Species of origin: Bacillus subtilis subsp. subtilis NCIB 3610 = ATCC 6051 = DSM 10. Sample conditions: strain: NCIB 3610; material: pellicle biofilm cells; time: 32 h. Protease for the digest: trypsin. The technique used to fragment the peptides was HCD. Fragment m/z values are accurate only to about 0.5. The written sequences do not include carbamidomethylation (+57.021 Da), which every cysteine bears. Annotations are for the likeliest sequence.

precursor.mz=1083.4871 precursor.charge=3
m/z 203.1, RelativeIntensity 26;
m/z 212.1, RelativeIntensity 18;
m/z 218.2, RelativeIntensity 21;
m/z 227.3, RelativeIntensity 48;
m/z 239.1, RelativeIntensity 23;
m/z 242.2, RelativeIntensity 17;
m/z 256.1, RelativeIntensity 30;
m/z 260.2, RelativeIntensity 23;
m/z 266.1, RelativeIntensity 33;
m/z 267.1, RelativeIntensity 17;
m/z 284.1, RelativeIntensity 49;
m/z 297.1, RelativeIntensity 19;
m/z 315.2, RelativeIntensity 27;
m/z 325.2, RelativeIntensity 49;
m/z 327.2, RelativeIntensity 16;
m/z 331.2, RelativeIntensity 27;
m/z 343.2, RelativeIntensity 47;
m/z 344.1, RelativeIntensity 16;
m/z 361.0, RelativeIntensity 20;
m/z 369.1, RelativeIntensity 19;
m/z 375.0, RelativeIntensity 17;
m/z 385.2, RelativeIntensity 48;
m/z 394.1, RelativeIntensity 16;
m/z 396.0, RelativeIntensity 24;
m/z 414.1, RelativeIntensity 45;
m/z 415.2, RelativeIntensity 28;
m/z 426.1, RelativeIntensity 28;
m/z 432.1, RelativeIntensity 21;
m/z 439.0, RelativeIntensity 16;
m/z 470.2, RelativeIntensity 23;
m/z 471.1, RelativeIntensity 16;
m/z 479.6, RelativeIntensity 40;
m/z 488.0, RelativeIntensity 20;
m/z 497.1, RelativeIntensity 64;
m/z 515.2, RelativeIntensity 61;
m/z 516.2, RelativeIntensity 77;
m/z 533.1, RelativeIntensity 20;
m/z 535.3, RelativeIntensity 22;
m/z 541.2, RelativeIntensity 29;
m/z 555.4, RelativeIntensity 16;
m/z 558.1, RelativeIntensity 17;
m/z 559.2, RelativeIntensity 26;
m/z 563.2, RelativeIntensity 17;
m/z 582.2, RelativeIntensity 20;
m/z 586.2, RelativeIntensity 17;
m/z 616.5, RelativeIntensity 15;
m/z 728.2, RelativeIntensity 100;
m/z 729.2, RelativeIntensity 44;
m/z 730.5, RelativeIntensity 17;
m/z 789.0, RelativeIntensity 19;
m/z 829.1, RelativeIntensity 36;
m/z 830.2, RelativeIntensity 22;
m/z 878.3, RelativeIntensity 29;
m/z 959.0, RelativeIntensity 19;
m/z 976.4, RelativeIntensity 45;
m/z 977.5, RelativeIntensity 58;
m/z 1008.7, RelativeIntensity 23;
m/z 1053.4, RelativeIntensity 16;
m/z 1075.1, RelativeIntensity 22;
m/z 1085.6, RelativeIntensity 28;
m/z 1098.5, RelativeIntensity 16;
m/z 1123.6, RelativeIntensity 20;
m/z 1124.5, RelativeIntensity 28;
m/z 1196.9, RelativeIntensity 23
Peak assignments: 203.1 -> b2, 260.2 -> b3, 266.1 -> y2-H2O, 284.1 -> y2, 361.0 -> b4, 385.2 -> y3, 414.1 -> b5-H2O, 432.1 -> b5, 516.2 -> y4, 533.1 -> b6, 728.2 -> y6, 829.1 -> y7, 830.2 -> y7 isotope, 976.4 -> y8, 1053.4 -> y17 2+, 1123.6 -> y9
Rank 1: SDGTATPVQNGDRSPFCSFTFFTPDMTHK
How sure: 99%
Mods: only the fixed ones
Molecular formula: C141H206N38O47S2
Calculated monoisotopic mass: 3247.4339 Da
Mass error: +1.7 ppm
Explained intensity: 33%
Cleavages seen: 13 of 28
From protein: Alpha-acetolactate decarboxylase (alsD, Q04777)
Residues: 75-103
Organism: Bacillus subtilis
Observed mass: 3247.439 Da
Residues the ladder does not order: S1-D2, P7-D12, R13-T20, P24-D25, H28-K29